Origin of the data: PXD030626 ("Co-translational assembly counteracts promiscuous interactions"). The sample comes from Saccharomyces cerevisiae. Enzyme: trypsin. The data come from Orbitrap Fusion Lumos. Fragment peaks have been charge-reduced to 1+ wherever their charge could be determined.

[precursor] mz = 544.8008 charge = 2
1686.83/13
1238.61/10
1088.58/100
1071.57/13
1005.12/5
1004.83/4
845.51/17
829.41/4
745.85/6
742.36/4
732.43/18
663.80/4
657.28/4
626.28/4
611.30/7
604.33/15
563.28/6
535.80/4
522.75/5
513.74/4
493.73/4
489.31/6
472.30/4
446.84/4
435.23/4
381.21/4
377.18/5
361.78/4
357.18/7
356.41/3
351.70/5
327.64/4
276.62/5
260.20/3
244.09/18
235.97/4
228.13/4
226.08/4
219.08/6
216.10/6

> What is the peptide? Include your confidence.
NELKDGATIK
P(correct): 0.99

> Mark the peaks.
260.20 y2 | 489.31 y5 | 604.33 y6 | 732.43 y7 | 845.51 y8 | 244.09 b2 | 357.18 b3 | 829.41 b8 | 226.08 b2-H2O | 216.10 a2 | 535.80 prec-H2O++